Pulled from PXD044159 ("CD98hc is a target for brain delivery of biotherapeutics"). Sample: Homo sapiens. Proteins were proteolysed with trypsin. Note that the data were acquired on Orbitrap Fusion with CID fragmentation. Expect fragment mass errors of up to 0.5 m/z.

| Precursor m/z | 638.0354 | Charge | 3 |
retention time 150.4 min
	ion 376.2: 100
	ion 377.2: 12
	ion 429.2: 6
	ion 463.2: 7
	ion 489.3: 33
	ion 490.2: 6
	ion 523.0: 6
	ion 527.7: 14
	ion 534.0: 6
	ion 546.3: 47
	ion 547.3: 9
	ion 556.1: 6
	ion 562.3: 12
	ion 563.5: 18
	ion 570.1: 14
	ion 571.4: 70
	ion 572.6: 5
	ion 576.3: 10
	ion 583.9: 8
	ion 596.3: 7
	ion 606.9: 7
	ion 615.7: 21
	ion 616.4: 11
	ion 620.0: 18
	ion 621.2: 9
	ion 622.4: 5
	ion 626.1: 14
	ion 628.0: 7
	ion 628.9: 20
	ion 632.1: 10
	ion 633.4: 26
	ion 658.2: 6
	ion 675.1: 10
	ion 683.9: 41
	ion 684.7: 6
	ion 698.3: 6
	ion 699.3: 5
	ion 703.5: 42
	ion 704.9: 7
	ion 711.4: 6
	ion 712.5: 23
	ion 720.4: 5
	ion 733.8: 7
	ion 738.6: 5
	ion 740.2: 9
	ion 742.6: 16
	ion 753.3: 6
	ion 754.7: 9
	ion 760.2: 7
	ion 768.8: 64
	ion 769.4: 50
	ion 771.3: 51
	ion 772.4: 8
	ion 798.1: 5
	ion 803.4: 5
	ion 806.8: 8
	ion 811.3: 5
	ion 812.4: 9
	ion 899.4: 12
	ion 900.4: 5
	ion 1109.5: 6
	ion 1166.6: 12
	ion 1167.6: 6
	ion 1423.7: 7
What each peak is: 376.2 [y1], 571.4 [y9^2], 768.8 [b16^2], 771.3 [b8], 546.3 [y3], 703.5 [b15-H2O^2], 683.9 [b14^2], 489.3 [y2], 633.4 [y4], 712.5 [b15^2], 742.6 [y13^2], 1166.6 [b12], 377.2 [y1 M+1], 562.3 [y9-H2O^2], 616.4 [y4-NH3], 632.1 [prec-H2O^3], 675.1 [b14-H2O^2], 547.3 [y3 M+1], 772.4 [b8 M+1], 583.9 [b12^2], 704.9 [y12-H2O^2], 628.0 [y10^2], 1423.7 [b15], 1109.5 [b11], 658.2 [b7], 753.3 [b8-H2O], 429.2 [b4], 1167.6 [b12 M+1], 490.2 [y2 M+1], 523.0 [y8^2], 798.1 [y14-H2O^2], 803.4 [y6]
Match: SVLEGGDIPLQGLSGLK(tmt)
Match probability: 99%
Mods: a TMT 6/10/11-plex tag on K17; Precursor error: -1.9 ppm; Matched intensity: 67%; Backbone bonds with an ion: 10 of 16; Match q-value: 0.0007; Protein: Sorbin and SH3 domain-containing protein 1 (SORBS1, Q9BX66); Location: 684-700; Organism: Homo sapiens; Order taken from the database: S1-E4, G5-D7, L10-Q11